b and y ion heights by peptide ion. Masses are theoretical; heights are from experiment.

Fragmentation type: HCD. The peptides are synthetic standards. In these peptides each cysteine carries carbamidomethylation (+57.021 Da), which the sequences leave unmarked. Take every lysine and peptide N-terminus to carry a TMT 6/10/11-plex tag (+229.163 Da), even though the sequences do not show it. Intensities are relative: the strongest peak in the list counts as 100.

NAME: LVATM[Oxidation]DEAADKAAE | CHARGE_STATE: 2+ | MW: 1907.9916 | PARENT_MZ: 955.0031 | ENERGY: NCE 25
# m/z	I	Ion
343.254	50	b1
442.323	50	b2
647.393	100	y4
881.477	50	b13++

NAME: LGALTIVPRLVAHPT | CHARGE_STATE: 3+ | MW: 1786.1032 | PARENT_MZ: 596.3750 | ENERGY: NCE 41
# m/z	I	Ion
217.118	100	y2
343.254	10	b1
354.177	2	y3
400.276	5	b2
471.313	13	b3
575.879	12	b9++
584.397	11	b4
632.421	8	b10++
681.955	24	b11++
685.445	19	b5
717.474	38	b12++
786.003	21	b13++
798.529	13	b6
890.521	5	y8
897.597	17	b7
989.589	1	y9
1102.673	1	y10
1433.941	2	b12

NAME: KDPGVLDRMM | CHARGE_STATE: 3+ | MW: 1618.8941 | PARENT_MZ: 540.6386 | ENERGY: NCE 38
# m/z	I	Ion
150.058	2	y1
281.099	1	y2
294.218	3	b1++
351.731	100	b2++
428.768	4	b4++
437.200	10	y3
478.302	7	b5++
534.845	3	b6++
592.358	10	b7++
665.311	2	y5
702.455	2	b2
821.401	1	y7
918.454	30	y8

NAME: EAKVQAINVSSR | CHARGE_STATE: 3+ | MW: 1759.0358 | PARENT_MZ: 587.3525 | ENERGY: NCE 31
# m/z	I	Ion
175.119	57	y1
262.151	4	y2
349.183	9	y3
359.213	26	b1
394.258	26	b3++
430.250	5	b2
443.792	38	b4++
448.251	4	y4
507.821	67	b5++
543.340	71	b6++
562.294	19	y5
599.882	62	b7++
656.903	100	b8++
665.904	12	y10++
675.378	16	y6
701.422	41	y11++
706.437	41	b9++
746.416	21	y7
749.953	24	b10++
793.469	24	b11++
874.474	16	y8
973.543	8	y9

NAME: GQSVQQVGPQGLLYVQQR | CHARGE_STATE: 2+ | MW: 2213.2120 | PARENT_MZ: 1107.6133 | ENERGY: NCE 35
# m/z	I	Ion
175.119	16	y1
287.192	14	b1
303.178	7	y2
415.250	26	b2
431.236	14	y3
502.282	40	b3
530.305	13	y4
601.351	40	b4
693.368	19	y5
729.409	45	b5
806.452	15	y6
807.442	4	y14++
857.468	78	b6
919.536	5	y7
956.536	57	b7
976.557	17	y8
1013.558	29	b8
1104.616	3	y9
1201.669	31	y10
1238.669	8	b10
1258.690	100	y11
1295.691	8	b11
1357.759	34	y12
1408.775	11	b12
1485.817	22	y13
1521.859	8	b13
1613.876	25	y14
1684.922	5	b14
1712.944	11	y15
1783.990	4	b15
1799.976	12	y16
1912.049	2	b16
1928.035	3	y17

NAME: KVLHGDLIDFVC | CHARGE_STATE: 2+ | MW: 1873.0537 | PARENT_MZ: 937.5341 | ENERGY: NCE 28
# m/z	I	Ion
179.048	5	y1
278.117	5	y2
425.185	3	y3
540.212	1	y4
554.848	22	b6++
587.428	3	b1
611.390	21	b7++
667.932	35	b8++
686.497	3	b2
725.445	100	b9++
766.380	1	y6
798.979	85	b10++
848.514	78	b11++
936.639	6	b4
1075.488	2	y9
1108.688	4	b6
1221.772	2	b7
1334.856	2	b8
1449.883	2	b9

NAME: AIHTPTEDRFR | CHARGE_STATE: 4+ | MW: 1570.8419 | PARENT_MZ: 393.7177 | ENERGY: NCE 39
# m/z	I	Ion
175.119	18	y1
239.648	27	y3++
276.179	16	b3++
297.161	29	y4++
301.207	85	b1
307.491	3	y7+++
322.187	15	y2
326.703	7	b4++
361.683	3	y5++
412.206	18	y6++
414.291	100	b2
417.561	1	b9+++
460.733	44	y7++
466.584	2	b10+++
478.288	4	y3
511.257	5	y8++
551.350	7	b3
593.315	1	y4
823.406	1	y6

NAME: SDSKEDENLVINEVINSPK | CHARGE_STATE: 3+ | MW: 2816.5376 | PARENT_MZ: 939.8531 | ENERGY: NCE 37
# m/z	I	Ion
237.168	1	y2++
317.202	4	b1
376.276	18	y1
432.229	12	b2
438.763	1	b4++
473.328	67	y2
503.284	4	b5++
519.261	1	b3
560.361	22	y3
560.798	40	b6++
625.319	13	b7++
674.403	36	y4
682.341	82	b8++
738.883	100	b9++
787.488	31	y5
788.417	79	b10++
844.959	26	b11++
886.556	12	y6
901.980	23	b12++
966.502	30	b13++
971.520	3	y15++
1005.562	2	b5
1015.599	7	y7
1016.036	7	b14++
1072.578	2	b15++
1120.589	5	b6
1129.641	12	y8
1242.725	8	y9
1249.631	2	b7
1341.794	2	y10
1363.674	6	b8
1476.758	5	b9
1575.827	4	b10
1688.911	2	b11

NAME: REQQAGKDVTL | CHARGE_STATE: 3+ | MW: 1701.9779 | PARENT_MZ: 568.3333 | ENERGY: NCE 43
# m/z	I	Ion
132.102	50	y1
193.639	50	b1++
233.150	100	y2
258.161	54	b2++
322.190	58	b3++
386.219	50	b4++
386.271	25	b1
421.738	17	b5++
450.248	17	b6++
515.314	87	b2
628.877	4	b7++
643.372	46	b3
659.364	12	y10++
686.391	54	b8++
771.431	12	b4
804.503	4	y5
842.468	8	b5
861.524	17	y6
899.490	17	b6
932.561	12	y7